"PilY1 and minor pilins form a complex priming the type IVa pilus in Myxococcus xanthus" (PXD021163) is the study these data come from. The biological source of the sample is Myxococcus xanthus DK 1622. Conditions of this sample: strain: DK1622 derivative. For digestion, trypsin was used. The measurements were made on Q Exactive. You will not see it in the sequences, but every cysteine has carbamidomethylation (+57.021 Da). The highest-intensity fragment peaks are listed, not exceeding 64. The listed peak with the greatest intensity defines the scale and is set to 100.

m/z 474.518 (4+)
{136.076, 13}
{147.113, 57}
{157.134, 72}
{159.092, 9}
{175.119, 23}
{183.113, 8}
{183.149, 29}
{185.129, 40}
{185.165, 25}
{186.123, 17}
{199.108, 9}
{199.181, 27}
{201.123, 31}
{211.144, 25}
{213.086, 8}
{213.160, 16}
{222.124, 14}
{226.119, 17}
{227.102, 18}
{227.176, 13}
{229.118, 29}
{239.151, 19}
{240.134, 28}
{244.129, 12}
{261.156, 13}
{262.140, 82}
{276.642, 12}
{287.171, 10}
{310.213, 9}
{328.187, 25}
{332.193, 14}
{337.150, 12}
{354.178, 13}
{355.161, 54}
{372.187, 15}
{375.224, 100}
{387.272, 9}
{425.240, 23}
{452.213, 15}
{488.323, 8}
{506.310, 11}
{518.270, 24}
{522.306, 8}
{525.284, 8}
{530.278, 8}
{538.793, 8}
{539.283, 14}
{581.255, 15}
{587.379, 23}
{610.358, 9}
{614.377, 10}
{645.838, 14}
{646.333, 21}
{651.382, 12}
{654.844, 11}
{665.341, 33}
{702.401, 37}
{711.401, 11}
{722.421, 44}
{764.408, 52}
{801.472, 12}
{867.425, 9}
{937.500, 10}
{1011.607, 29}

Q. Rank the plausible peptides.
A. QKDPETGKPLVDLVLDK (very strong, 99%)

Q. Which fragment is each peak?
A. y3 at 375.22; y2 at 262.14; y1 at 147.11; b3-NH3 at 355.16; y6 at 702.40; int DL-CO at 201.12; y9 at 1011.61; int DL at 229.12; int PL-CO at 183.15; b2-NH3 at 240.13; int LVD at 328.19; int PL at 211.14; int LV-CO at 185.17; y5 at 587.38; int PLVD at 425.24; b12-NH3++ at 646.33; b2-H2O at 239.15; int PE at 227.10; int GK at 186.12; b4-H2O++ at 226.12; int LV at 213.16; b3 at 372.19; b4-NH3 at 452.21; b5-NH3 at 581.26; b10-NH3++ at 539.28; b12-H2O++ at 645.84; b3-H2O at 354.18; y2-H2O at 244.13; y7 at 801.47; y9++ at 506.31; b12++ at 654.84; int TGK at 287.17; int PE-CO at 199.11; b8-NH3 at 867.43; int PLV at 310.21; int DP at 213.09; b10-H2O++ at 538.79

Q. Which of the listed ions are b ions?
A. b3 and b12.

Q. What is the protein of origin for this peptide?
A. 6-phosphogluconate dehydrogenase, decarboxylating (gnd, Q1DDR1), residues 243 to 259.